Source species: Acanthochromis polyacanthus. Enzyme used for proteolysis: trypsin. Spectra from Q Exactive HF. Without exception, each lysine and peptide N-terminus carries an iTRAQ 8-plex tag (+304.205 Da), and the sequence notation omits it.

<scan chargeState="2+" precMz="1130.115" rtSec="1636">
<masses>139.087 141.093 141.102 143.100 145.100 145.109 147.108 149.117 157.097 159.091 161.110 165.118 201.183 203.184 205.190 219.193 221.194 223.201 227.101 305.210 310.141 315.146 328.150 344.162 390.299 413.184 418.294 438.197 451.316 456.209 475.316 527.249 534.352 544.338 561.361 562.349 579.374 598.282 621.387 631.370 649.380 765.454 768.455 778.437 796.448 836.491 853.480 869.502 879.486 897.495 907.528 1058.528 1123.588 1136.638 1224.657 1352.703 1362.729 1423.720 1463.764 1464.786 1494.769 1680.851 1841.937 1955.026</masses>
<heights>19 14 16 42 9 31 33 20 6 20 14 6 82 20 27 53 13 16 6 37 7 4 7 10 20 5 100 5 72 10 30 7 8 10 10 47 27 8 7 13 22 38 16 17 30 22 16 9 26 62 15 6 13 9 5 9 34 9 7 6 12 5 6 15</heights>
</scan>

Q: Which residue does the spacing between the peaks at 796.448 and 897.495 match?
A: Observed difference: 101.047. Matching residue: threonine (T). Residue mass: 101.048.

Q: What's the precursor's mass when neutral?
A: 2258.215 Da. Working: subtract the proton mass 1.00728 from the m/z, then multiply by 2.

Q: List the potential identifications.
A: LGSSFTPETQAAWQK (confident, 99%)

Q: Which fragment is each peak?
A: imm W 159.09, int. PE 227.10, intact tag 305.21, int. TPE-H2O 310.14, int. WQ 315.15, int. TPE 328.15, a1 390.30, b1 418.29, y1 451.32, int. PETQ 456.21, b2 475.32, a3 534.35, b3-H2O 544.34, y2-H2O 561.36, b3 562.35, y2 579.37, int. PETQAA 598.28, a4 621.39, b4-H2O 631.37, b4 649.38, y3 765.45, a5 768.46, b5-H2O 778.44, b5 796.45, y4 836.49, a6 869.50, b6-H2O 879.49, b6 897.50, y5 907.53, b8 1123.59, y7 1136.64, b10 1352.70, y9 1362.73, b11 1423.72, y10 1463.76, b12 1494.77, b13 1680.85, y14 1841.94